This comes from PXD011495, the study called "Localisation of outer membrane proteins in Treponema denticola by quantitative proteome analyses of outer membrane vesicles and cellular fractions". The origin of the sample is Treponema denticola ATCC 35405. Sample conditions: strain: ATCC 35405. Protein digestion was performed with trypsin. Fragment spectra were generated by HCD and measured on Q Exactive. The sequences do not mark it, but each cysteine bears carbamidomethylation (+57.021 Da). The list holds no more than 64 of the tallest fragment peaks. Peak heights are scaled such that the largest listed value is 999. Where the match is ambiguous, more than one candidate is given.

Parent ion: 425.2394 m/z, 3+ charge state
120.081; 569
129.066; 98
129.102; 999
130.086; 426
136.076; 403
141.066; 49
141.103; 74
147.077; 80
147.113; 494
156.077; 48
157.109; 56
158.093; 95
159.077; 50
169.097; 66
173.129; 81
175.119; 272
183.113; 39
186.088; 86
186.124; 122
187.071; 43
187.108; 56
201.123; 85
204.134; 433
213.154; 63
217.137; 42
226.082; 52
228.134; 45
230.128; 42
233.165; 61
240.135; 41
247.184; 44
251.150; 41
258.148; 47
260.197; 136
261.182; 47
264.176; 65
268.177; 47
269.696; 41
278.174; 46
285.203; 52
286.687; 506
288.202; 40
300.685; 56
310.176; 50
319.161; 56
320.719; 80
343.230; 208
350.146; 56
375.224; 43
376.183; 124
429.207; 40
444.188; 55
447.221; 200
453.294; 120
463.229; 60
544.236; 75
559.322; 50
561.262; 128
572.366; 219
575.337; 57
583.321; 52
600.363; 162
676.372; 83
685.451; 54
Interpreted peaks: 120.081 imm F; 129.102 y1-H2O; 130.086 y1-NH3; 147.113 y1; 186.124 y2-H2O; 187.108 y2-NH3; 204.134 y2; 268.177 b2-NH3; 285.203 b2; 300.685 b5 2+; 319.161 y3; 376.183 y4; 429.207 y5-H2O; 447.221 y5; 453.294 b4; 544.236 y6-NH3; 561.262 y6; 572.366 a5; 600.363 b5
Potential peptides:
#1 RKPAFINAGDGK (confidence 99%)
Mods: none; Molecular formula: C56H92N18O16; Theoretical neutral mass: 1272.6939 Da; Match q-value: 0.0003; Protein match: Protein PyrBI (pyrBI, Q04595); Position in protein: 140-151; Precursor neutral mass: 1272.696 Da